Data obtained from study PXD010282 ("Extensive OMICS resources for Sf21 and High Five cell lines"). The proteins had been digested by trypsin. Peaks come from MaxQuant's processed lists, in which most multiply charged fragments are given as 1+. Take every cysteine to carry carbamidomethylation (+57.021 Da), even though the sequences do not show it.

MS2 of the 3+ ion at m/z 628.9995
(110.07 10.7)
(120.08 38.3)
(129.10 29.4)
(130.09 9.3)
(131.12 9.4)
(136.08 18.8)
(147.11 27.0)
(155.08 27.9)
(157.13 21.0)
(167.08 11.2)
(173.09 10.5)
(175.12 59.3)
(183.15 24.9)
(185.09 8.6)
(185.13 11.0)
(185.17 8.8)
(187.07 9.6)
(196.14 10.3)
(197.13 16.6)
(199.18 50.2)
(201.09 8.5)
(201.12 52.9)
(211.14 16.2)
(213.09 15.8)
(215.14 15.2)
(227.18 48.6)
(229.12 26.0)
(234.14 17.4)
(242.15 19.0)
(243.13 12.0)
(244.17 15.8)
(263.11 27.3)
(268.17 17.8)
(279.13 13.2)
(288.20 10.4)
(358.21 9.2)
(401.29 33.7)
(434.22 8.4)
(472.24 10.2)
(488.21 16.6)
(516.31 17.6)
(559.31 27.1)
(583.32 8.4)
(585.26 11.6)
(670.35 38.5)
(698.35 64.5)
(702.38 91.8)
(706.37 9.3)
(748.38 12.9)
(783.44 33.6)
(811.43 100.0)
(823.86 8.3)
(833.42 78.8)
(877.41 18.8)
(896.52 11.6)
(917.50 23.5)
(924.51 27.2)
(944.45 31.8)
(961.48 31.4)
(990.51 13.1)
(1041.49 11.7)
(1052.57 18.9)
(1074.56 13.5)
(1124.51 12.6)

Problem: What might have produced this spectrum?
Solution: DTRDPILLQMGEDILR
Reliability: almost certain

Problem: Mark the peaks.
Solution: 175.12 = y1; 183.15 = internal PI-CO; 185.09 = internal DP-CO; 187.07 = internal GE; 199.18 = internal IL-CO; 201.12 = internal DI-CO; 211.14 = internal PI; 213.09 = internal DP; 227.18 = internal IL; 229.12 = internal DI; 242.15 = internal LQ; 288.20 = y2; 401.29 = y3; 472.24 = y8-H2O++; 488.21 = b4; 516.31 = y4; 585.26 = b5; 670.35 = a6; 698.35 = b6; 702.38 = y6; 783.44 = a7; 811.43 = b7; 833.42 = y7; 896.52 = a8; 924.51 = b8; 944.45 = y8-NH3; 961.48 = y8; 1052.57 = b9; 1074.56 = y9